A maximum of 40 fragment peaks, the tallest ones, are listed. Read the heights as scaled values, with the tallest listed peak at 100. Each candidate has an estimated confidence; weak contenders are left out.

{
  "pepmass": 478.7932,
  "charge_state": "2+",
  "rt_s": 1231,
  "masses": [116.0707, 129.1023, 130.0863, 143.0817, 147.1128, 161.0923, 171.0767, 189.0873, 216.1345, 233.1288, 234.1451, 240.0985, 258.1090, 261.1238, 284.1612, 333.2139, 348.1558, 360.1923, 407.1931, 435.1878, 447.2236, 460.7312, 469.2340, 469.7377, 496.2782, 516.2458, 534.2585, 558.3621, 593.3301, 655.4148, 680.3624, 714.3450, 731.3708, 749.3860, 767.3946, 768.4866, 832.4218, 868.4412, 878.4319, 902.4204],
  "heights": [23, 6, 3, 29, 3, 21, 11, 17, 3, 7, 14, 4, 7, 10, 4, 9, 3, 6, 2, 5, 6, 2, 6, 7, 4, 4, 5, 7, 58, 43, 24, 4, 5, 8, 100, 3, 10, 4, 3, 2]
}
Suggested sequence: STLPPVKSK
Estimated confidence: firm
Formula: C43H77N11O13
Calculated mass: 955.5702 Da
Mass error: +1.7 ppm
Share of listed intensity explained: 28%
Cleavages seen: 6 of 8
Source protein: Brefeldin A-inhibited guanine nucleotide-exchange protein 1 (ARFGEF1, Q9Y6D6)
Precursor neutral mass: 955.572 Da
Residues whose order the peaks leave open: S1-T2, V6-K7
Annotation: 655.4148: y6; 161.0923: a2; 189.0873: b2; 234.1451: y2; 171.0767: b2-H2O; 558.3621: y5; 129.1023: y1-H2O; 496.2782: b5; 284.1612: b3-H2O; 216.1345: y2-H2O; 147.1128: y1; 130.0863: y1-NH3
Probable second peptide in the scan: STSSPYVSK (2+, m/z 478.24): 333.2139: y3; 593.3301: y5; 680.3624: y6; 767.3946: y7; 868.4412: y8

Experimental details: The sample was taken from Homo sapiens. Conditions of this sample: material: primary tumor tissue (colon); clinical group: gastrointestinal stromal tumor; extract: HLA class I peptides (W6/32 immunoprecipitation). Protease digestion: not performed. Source instrument: Orbitrap Ascend.